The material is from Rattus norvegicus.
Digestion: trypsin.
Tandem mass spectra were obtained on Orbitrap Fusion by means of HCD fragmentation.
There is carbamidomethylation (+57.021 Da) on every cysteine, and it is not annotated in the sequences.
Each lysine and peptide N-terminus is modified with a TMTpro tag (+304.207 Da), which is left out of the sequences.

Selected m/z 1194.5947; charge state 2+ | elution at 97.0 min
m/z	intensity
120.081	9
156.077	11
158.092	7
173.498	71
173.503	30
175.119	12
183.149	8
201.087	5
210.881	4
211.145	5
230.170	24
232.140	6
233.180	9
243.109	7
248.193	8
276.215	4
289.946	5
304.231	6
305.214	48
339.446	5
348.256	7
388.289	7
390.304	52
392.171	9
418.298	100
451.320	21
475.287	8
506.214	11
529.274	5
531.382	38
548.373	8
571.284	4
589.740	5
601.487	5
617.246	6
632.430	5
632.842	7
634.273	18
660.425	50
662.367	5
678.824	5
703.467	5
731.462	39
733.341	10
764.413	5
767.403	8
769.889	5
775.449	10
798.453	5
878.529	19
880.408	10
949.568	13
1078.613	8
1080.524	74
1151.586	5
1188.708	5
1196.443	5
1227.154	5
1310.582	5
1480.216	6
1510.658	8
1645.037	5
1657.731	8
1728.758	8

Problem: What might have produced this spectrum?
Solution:
1. ILEAFAEDDSLFVQNCGR [very strong, 99%]

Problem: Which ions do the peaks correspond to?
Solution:
418.298 → b1
1080.524 → y9
390.304 → a1
660.425 → b3
305.214 → cleaved tag
731.462 → b4
531.382 → b2
878.529 → b5
634.273 → y5
949.568 → b6
175.119 → y1
506.214 → y4
880.408 → y7
733.341 → y6
392.171 → y3
120.081 → immonium F
1078.613 → b7
1728.758 → y15
1657.731 → y14
1510.658 → y13
158.092 → y1-17
243.109 → internal-QN
232.140 → y2
617.246 → y5-17
703.467 → a4
1310.582 → y11
201.087 → internal-EA
632.430 → a3

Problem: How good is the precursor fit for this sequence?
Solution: The deviation from the calculated m/z of 1194.5949 is -0.1 ppm.